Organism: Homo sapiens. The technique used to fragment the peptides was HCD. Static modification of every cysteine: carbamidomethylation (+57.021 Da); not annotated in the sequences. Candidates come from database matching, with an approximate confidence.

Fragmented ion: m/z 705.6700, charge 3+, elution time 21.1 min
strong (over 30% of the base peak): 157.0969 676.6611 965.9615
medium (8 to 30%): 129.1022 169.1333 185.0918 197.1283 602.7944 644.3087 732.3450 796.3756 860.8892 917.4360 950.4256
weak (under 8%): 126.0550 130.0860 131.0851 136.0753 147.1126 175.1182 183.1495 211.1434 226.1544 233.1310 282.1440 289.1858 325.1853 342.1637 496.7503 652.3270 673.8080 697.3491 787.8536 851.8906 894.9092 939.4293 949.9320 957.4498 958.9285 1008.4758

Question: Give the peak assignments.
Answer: 136.0753 imm Y; 157.0969 a_2; 169.1333 VP-CO internal; 175.1182 y_1; 183.1495 PL-CO internal; 185.0918 b_2; 197.1283 VP internal; 211.1434 PL internal; 282.1440 b_3; 496.7503 y_8 2+; 602.7944 y_10 2+; 644.3087 y_16 3+; 652.3270 b_6; 676.6611 y_17 3+; 732.3450 y_12 2+; 787.8536 y_13-NH3 2+; 796.3756 y_13 2+; 851.8906 y_14-H2O 2+; 860.8892 y_14 2+; 917.4360 y_15 2+; 957.4498 y_16-NH3 2+; 965.9615 y_16 2+; 1008.4758 b_9

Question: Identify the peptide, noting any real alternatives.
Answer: SPPLEQCVPDRGQQYQGR
How sure: 99%